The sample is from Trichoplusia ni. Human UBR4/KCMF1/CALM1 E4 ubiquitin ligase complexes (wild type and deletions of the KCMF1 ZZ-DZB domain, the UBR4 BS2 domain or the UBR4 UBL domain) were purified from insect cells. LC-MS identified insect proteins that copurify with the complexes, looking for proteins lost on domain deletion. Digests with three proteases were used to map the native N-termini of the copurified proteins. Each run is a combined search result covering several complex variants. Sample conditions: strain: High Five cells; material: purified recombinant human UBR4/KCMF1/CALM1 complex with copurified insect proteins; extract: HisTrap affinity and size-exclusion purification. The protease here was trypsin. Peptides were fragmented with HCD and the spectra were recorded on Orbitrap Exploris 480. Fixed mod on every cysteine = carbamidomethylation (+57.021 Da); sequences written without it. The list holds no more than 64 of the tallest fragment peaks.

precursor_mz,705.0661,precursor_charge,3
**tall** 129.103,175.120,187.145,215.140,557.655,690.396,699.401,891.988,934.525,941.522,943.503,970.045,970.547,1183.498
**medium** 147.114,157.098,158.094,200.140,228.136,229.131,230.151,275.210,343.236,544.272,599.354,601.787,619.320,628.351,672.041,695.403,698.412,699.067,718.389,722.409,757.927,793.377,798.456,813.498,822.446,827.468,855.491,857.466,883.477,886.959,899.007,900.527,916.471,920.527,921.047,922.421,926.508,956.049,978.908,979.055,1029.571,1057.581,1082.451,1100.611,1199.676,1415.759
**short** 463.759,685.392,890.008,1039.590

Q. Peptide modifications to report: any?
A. No, none to report.

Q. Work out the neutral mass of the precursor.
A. 2112.176 Da. Working: subtract the proton mass 1.00728 from the m/z, then multiply by 3.

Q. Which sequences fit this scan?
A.
1. TIVERAQQLSIRVTNSAAR | 99%

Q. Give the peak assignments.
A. y1 = 175.120, y6 = 619.320, y7 = 718.389, y13^2 = 722.409, y14^2 = 757.927, b2 = 215.140, b5 = 599.354, b7 = 798.456, b8 = 926.508, b8^2 = 463.759, b9 = 1039.590, b12^2 = 698.412, b15^2 = 855.491, b16^2 = 899.007, b17^2 = 934.525, b18^2 = 970.045, y1-NH3 = 158.094, y2-NH3 = 229.131, y8-NH3 = 857.466, y9-NH3 = 970.547, y10-NH3 = 1057.581, y15-NH3^2 = 827.468, y16-NH3^2 = 891.988, y17-NH3^2 = 941.522, b16-H2O^2 = 890.008, a2 = 187.145, p-H2O^3 = 699.067, p-NH3^3 = 699.401

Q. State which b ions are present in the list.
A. b2, b5, b7, b8, b9, b12, b15, b16, b17 and b18.

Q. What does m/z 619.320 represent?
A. m/z 619.320 is due to y6, that is, the last 6 residues (TNSAAR), charge 1+.